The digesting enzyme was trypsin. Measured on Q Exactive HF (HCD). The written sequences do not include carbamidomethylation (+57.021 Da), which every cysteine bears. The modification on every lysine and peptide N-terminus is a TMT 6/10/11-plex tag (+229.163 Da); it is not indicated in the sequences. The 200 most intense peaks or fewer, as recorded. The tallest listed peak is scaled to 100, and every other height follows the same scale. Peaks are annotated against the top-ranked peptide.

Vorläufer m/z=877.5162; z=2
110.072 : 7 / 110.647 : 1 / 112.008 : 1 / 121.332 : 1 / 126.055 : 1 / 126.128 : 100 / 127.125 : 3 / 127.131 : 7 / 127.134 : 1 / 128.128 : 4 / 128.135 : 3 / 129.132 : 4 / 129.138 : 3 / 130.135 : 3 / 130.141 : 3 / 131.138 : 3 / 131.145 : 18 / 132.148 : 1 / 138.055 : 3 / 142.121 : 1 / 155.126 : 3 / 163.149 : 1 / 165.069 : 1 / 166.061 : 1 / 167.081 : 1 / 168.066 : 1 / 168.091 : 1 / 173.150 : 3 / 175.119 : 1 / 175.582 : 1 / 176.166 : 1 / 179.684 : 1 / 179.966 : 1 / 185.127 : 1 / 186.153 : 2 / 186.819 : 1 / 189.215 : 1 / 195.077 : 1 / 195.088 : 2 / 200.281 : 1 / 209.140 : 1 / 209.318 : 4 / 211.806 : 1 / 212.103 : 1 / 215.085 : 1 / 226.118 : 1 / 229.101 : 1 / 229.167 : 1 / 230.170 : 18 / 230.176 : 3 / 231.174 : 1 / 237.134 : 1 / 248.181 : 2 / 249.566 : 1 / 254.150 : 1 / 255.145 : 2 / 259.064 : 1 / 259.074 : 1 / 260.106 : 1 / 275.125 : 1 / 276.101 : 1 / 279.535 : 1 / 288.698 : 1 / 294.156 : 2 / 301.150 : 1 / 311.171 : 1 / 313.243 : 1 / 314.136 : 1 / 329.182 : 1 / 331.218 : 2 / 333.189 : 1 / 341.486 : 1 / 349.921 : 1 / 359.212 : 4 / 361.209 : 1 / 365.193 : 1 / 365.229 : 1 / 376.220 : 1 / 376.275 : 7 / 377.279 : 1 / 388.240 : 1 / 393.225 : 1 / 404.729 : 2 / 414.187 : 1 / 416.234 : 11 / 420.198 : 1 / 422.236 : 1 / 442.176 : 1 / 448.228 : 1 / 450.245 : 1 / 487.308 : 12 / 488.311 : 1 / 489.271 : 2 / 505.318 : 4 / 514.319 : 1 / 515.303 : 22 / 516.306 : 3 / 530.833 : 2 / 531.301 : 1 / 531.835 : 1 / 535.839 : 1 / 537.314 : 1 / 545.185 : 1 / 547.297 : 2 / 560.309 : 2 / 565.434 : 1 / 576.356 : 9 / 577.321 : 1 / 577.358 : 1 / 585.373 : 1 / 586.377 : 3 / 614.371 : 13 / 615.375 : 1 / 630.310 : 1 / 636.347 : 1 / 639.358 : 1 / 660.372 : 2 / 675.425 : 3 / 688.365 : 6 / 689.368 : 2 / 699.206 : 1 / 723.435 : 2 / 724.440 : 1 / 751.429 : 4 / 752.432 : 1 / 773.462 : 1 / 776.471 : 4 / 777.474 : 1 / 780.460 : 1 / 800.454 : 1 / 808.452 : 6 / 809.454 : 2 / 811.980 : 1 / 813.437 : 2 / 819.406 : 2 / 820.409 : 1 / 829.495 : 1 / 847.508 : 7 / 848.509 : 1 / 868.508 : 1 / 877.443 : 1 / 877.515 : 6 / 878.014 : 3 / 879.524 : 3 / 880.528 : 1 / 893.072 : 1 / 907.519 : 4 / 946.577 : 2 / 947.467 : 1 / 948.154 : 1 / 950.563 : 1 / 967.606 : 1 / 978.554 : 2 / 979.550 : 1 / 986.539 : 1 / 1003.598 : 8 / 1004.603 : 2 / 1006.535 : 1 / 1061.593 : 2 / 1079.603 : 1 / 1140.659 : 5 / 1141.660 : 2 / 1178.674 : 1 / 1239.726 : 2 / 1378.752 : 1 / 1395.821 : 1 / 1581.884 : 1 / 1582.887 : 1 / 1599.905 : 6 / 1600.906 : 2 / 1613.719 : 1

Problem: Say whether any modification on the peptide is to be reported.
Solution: No, none.

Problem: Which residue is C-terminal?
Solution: Lysine, symbol K.

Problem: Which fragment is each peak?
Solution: 110.07 -> immonium H; 126.13 -> reporter ion; 127.13 -> reporter ion; 127.13 -> reporter ion; 127.13 -> reporter ion; 128.13 -> reporter ion; 128.14 -> reporter ion; 129.13 -> reporter ion; 129.14 -> reporter ion; 130.14 -> reporter ion; 130.14 -> reporter ion; 131.14 -> reporter ion; 131.15 -> reporter ion; 132.15 -> reporter ion M+1; 195.09 -> internal HG; 209.14 -> internal VH-CO; 230.17 -> cleaved tag; 231.17 -> cleaved tag M+1; 237.13 -> internal VH; 294.16 -> internal VHG; 329.18 -> internal GVAT; 331.22 -> a(1)+; 359.21 -> b(1)+; 365.19 -> internal HGVA; 376.28 -> y(1)+; 377.28 -> y(1)+ M+1; 388.24 -> a(2)+; 393.23 -> internal GVVH; 404.73 -> b(6)++; 416.23 -> b(2)+; 487.31 -> a(3)+; 488.31 -> a(3)+ M+1; 505.32 -> y(2)+; 515.30 -> b(3)+; 516.31 -> b(3)+ M+1; 531.30 -> b(9)-H2O++; 576.36 -> y(3)+; 577.36 -> y(3)+ M+1; 586.38 -> a(4)+; 614.37 -> b(4)+; 615.38 -> b(4)+ M+1; 675.43 -> y(4)+; 723.44 -> a(5)+; 724.44 -> a(5)+ M+1; 751.43 -> b(5)+; 752.43 -> b(5)+ M+1; 776.47 -> y(5)+; 777.47 -> y(5)+ M+1; 780.46 -> a(6)+; 808.45 -> b(6)+; 809.45 -> b(6)+ M+1; 829.50 -> y(6)-H2O+; 847.51 -> y(6)+; 848.51 -> y(6)+ M+1; 868.51 -> parent-H2O++; 877.52 -> parent++; 878.01 -> parent++ M+1; 879.52 -> a(7)+; 880.53 -> a(7)+ M+1; 907.52 -> b(7)+; 946.58 -> y(7)+; 950.56 -> a(8)+; 978.55 -> b(8)+; 979.55 -> b(8)+ M+1; 1003.60 -> y(8)+; 1004.60 -> y(8)+ M+1; 1061.59 -> b(9)-H2O+; 1079.60 -> b(9)+; 1140.66 -> y(9)+; 1141.66 -> y(9)+ M+1; 1178.67 -> b(10)+; 1239.73 -> y(10)+; 1378.75 -> b(12)+; 1395.82 -> y(12)+

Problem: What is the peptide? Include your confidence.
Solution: EGVVHGVATVAEK
Certainty: confident
Other possibilities: -

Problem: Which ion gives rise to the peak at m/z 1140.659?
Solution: The annotation at m/z 1140.659 is y(9)+, which stands for the last 9 residues (HGVATVAEK), charge 1+.